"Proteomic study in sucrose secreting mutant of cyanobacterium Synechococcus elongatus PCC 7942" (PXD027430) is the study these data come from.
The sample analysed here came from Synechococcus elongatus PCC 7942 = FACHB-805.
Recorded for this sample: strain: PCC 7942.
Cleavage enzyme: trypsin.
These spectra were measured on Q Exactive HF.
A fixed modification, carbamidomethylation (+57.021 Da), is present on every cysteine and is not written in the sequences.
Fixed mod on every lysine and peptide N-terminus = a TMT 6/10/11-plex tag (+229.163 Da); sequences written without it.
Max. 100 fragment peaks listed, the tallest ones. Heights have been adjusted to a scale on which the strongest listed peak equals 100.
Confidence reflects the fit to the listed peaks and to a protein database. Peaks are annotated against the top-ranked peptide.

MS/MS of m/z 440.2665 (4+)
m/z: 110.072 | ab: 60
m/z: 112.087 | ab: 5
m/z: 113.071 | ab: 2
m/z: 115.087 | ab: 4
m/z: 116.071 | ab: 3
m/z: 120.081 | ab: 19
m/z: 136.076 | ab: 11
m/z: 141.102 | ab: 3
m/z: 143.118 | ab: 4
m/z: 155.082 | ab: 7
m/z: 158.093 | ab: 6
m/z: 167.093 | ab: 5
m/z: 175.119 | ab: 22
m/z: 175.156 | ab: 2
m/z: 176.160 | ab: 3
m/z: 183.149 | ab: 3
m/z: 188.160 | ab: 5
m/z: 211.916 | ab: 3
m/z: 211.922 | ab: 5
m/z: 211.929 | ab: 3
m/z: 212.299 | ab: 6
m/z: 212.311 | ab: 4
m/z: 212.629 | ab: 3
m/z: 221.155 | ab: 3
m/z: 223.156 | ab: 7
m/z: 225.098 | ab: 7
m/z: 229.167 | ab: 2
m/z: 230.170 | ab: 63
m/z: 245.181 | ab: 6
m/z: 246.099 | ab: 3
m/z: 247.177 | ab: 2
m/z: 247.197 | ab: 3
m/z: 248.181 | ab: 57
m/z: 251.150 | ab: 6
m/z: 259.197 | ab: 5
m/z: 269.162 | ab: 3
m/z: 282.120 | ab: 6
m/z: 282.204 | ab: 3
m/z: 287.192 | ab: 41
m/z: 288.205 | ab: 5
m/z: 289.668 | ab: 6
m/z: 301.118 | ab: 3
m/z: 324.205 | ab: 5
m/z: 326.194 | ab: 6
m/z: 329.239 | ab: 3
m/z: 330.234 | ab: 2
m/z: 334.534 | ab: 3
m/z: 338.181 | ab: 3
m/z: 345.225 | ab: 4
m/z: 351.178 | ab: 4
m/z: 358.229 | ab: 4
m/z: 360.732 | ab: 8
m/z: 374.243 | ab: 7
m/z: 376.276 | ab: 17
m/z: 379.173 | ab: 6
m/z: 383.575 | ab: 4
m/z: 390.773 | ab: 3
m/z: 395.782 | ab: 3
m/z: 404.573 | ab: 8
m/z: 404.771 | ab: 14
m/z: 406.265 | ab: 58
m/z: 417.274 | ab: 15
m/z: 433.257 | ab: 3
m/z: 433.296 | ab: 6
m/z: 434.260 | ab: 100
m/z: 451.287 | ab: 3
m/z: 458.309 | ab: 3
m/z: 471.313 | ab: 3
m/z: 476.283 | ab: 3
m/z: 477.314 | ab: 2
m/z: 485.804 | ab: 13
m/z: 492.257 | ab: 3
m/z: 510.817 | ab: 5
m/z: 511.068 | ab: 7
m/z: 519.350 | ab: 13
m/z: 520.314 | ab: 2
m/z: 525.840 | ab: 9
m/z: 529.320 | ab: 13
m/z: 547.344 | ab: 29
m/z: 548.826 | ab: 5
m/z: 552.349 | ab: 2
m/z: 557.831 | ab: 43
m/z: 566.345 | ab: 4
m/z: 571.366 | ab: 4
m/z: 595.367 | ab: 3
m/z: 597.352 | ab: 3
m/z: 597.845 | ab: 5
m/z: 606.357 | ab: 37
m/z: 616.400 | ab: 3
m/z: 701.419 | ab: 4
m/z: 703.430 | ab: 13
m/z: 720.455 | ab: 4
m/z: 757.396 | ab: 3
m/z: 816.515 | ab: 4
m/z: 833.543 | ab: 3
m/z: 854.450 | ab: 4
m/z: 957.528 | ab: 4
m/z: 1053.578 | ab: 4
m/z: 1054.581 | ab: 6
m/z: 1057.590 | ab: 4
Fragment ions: y(1) +K (376.276), y(4) +STR (720.455), y(4)++ (360.732), y(5) +I (833.543), y(5)++ (417.274), y(6)++ +H (485.804), y(6)+++ (324.205), y(7)++ +S (529.320), y(8)++ +G (557.831), y(9)++ +P (606.357), y(9)+++ (404.573), b(1) +G (287.192), b(2) +F (434.260), b(3) +I (547.344), b(5) +PG (701.419), y(3)-NH3 (616.400), y(4)-NH3 (703.430), y(5)-NH3 (816.515), y(7)-H2O++ (520.314), y(8)-H2O++ (548.826), y(9)-H2O++ (597.352), y(9)-NH3++ (597.845), a(1) (259.197), a(2) (406.265), a(3) (519.350), int PG (155.082), int HI-CO (223.156), int SH (225.098), int HI (251.150), int GSH (282.120), int SHI (338.181), int PGSH (379.173), int PGSHI (492.257), immonium H (110.072), immonium R-NH3 (112.087), immonium F (120.081), intact tag (230.170)
Top candidate: GFIPGSHISTRK - 99%
Mods: only the fixed ones
Calculated mass: 1757.0354 Da
Cleavages seen: 9 of 11
Neutral mass: 1757.037 Da
Order not shown by the fragments: S9-R11